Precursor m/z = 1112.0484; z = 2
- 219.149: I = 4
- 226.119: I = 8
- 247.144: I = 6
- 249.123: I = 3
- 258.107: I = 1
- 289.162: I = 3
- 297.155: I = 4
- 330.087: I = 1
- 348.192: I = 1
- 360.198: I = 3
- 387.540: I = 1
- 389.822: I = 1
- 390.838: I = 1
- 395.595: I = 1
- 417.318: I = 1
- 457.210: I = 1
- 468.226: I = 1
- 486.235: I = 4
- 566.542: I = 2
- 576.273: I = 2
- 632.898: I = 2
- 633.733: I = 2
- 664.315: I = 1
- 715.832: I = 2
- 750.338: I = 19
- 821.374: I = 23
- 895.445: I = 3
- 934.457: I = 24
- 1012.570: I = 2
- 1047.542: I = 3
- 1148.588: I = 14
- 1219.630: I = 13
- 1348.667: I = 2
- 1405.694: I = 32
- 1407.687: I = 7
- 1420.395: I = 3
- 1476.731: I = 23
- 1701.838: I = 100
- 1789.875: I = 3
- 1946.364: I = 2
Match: FTSSPQAREATLLASSSEAGGR (confidence 99%)
Modified residues: none; Elemental formula: C92H151N29O35; Precursor error: -4.7 ppm; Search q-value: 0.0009; Organism: Mus musculus; Precursor neutral mass: 2222.082 Da; Order not fixed by the main ion series: F1-T2, S3-R8, S17-E18, G20-R22
Fragment assignments: 249.123 -> b2, 258.107 -> int. EAG, 289.162 -> y3, 297.155 -> int. PQA, 360.198 -> y4, 576.273 -> y6, 750.338 -> y8, 821.374 -> y9, 934.457 -> y10, 1047.542 -> y11, 1148.588 -> y12, 1219.630 -> y13, 1348.667 -> y14

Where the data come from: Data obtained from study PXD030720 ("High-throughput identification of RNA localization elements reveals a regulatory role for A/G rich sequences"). The sample material stems from Mus musculus. Conditions of this sample: material: RNA pull-down eluate from differentiated neuronal cell lysate; extract: desthiobiotinylated RNA affinity purification. Enzymatic digestion was performed using trypsin. Mass spectrometer used: Q Exactive HF. Note that fragments of known charge are reported as if singly charged.